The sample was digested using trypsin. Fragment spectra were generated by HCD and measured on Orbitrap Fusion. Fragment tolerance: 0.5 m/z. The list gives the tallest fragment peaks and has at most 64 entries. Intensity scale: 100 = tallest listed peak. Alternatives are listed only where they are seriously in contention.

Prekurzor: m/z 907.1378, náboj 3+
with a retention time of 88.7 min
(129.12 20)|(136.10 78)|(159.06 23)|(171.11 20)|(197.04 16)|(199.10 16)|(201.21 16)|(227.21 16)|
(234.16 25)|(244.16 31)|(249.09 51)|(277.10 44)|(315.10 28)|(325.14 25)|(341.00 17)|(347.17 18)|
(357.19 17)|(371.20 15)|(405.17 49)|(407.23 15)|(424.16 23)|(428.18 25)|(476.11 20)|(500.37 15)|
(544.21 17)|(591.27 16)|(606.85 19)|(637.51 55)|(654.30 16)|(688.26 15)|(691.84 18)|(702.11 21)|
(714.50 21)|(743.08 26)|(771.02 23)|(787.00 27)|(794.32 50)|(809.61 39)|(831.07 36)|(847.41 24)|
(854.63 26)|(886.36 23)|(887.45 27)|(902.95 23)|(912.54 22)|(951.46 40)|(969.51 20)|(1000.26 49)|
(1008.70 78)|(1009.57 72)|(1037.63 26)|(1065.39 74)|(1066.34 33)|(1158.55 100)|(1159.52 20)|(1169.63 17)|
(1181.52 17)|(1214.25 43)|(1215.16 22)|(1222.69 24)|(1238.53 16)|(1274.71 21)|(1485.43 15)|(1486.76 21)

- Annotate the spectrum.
  m/z 234.16: y2
m/z 347.17: y3
m/z 476.11: y4
m/z 887.45: y8
m/z 637.51: y11++
m/z 787.00: y14++
m/z 951.46: y17++
m/z 1008.70: y18++
m/z 1065.39: y19++
m/z 1158.55: y20++
m/z 277.10: b2
m/z 405.17: b3
m/z 591.27: b4
m/z 129.12: y1-H2O
m/z 249.09: a2
m/z 136.10: imm(Y)
m/z 159.06: imm(W)

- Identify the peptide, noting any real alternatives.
  IYQWINELSSPDTRENALLELSK, very high